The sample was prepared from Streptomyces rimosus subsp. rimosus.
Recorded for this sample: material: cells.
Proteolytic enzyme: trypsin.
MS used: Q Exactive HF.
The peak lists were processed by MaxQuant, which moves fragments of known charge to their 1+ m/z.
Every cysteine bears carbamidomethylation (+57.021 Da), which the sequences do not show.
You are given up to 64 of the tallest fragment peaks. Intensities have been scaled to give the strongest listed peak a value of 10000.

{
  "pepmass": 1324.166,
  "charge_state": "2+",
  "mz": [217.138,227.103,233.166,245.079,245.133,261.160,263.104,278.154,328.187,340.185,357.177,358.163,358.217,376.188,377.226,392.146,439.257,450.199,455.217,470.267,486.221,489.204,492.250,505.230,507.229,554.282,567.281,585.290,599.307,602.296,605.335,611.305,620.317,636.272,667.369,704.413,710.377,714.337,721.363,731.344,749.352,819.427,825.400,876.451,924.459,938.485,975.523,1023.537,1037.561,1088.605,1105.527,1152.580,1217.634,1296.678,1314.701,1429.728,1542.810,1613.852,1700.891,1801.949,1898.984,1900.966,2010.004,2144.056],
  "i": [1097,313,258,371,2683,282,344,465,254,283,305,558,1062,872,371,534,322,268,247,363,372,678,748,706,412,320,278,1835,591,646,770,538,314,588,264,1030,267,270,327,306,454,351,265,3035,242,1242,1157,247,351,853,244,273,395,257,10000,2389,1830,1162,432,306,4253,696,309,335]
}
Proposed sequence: LMLFDEPTSALDPELVGDVLDVMK
Assignment confidence: 99%
Modified residues: none; Monoisotopic mass: 2646.3172 Da; Share of listed intensity explained: 79%; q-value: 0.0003; Species: Streptomyces rimosus
Fragment assignments: y12 at 1314.70, y18 at 1898.98, y8 at 876.45, b2 at 245.13, y13 at 1429.73, int PTSALD at 585.29, y14 at 1542.81, y15 at 1613.85, y9 at 975.52, a2 at 217.14, b3 at 358.22, int LFD at 376.19, y10 at 1088.61, y5 at 605.34, y4 at 492.25, int LFDE at 505.23, int PELVGD at 611.31, int FDE at 392.15, y2 at 278.15, b6 at 749.35, y16 at 1700.89, int MLFD at 507.23, int DE at 245.08, y3 at 377.23, y7 at 819.43, int FD at 263.10, a6 at 721.36, int PELV at 439.26, b5 at 620.32, int EP at 227.10, y19-H2O at 2010.00, b6-H2O at 731.34, int PTSA at 357.18, int PEL at 340.19, int LF at 261.16, int LF-CO at 233.17, int DVL at 328.19, int LDPE at 455.22, b10 at 1105.53